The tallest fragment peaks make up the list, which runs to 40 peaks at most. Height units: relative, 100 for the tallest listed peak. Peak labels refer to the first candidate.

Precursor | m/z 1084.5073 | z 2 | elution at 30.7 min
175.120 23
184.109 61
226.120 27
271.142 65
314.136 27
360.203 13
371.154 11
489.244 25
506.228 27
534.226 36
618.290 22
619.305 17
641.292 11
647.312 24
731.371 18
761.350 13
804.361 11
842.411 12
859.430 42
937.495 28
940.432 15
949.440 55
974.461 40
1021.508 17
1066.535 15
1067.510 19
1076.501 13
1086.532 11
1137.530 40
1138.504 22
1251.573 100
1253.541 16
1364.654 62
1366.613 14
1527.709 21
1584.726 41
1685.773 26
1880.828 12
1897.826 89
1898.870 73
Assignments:
mz,ion
1251.573,y(10)
271.142,b(2)
1364.654,y(11)
949.440,y(16)++
859.430,y(7)
1584.726,y(13)
1137.530,y(9)
974.461,y(8)
534.226,internal PDTGY
506.228,internal INYD
314.136,internal PDT
1685.773,y(14)
489.244,y(4)
175.120,y(1)
618.290,y(5)
1527.709,y(12)
731.371,y(6)
940.432,y(16)-H2O++
360.203,y(3)
842.411,y(7)-NH3
1880.828,y(16)-NH3
641.292,b(6)
804.361,b(7)
Putative peptide: [Carbamidomethyl]-VNPDTGYINYDQLEENAR
Chance of being right: 60%
Runners-up: none of these (40%)
Neutral mass: 2167.000 Da

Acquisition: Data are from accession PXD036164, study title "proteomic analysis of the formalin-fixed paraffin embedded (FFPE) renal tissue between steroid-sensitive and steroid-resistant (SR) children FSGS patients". The sample originates from Homo sapiens. Conditions of this sample: material: kidney biopsy, formalin-fixed paraffin-embedded; clinical group: focal segmental glomerulosclerosis (children). Digestion: trypsin. Recorded with HCD fragmentation (instrument: Q Exactive HF).